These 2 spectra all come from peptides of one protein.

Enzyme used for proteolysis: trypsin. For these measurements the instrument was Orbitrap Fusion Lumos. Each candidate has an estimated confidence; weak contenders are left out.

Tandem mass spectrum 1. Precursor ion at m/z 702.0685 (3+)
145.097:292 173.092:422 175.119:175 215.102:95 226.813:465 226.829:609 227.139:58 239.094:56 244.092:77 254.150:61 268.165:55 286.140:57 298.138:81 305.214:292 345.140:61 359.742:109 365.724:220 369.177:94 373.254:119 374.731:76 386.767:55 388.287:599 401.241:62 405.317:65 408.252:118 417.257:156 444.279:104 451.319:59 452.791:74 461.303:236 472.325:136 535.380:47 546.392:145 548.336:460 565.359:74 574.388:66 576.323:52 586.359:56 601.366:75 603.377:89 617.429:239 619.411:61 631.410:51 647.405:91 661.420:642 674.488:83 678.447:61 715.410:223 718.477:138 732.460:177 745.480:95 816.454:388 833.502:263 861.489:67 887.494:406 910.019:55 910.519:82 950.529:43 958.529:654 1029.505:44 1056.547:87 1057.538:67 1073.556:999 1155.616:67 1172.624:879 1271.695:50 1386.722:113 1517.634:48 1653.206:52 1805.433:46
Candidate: TALK[+304.2071]DVVDAATNEVVVR - 99%
Fragment assignments:
- a2, 145.10
- b2, 173.09
- y1, 175.12
- internal DV, 215.10
- internal NE, 244.09
- b3-H2O, 268.17
- internal VDA, 286.14
- whole tag, 305.21
- internal TNE, 345.14
- b4++, 359.74
- y3, 373.25
- b5-H2O++, 408.25
- b5++, 417.26
- y4, 472.33
- internal LK[+304.2071], 546.39
- internal K[+304.2071]D, 548.34
- y5, 601.37
- internal ALK[+304.2071], 617.43
- internal K[+304.2071]DV, 647.41
- internal LK[+304.2071]D, 661.42
- y6, 715.41
- b4, 718.48
- internal ALK[+304.2071]D, 732.46
- y7, 816.45
- b5, 833.50
- y8, 887.49
- y14++, 910.02
- y14++ isotope, 910.52
- y9, 958.53
- y10, 1073.56
- y11, 1172.62
- y12, 1271.70
- y13, 1386.72

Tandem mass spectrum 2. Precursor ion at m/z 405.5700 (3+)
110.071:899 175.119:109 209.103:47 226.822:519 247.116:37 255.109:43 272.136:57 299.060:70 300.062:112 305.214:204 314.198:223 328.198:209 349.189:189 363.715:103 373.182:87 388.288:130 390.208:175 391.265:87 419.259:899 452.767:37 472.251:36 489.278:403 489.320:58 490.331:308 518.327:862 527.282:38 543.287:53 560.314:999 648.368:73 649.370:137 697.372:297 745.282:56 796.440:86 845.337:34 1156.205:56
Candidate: [+304.2071]-NVHAVTNR - 99%
Fragment assignments:
- imm. H, 110.07
- y1, 175.12
- internal HA, 209.10
- y2-NH3, 272.14
- whole tag, 305.21
- b3++, 328.20
- y6++, 349.19
- b4++, 363.72
- y3-NH3, 373.18
- y3, 390.21
- a1, 391.27
- b1, 419.26
- y4-NH3, 472.25
- y4, 489.28
- a2, 490.33
- b2, 518.33
- y5-NH3, 543.29
- y5, 560.31
- y6, 697.37
- y7, 796.44

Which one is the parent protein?
DNA-directed RNA polymerase subunit beta' (rpoC, Q6MJ10).

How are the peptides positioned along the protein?
TALKDVVDAATNEVVVR (829-845), NVHAVTNR (948-955).

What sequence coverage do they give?
Sequence coverage: 25/1375 residues, 2%.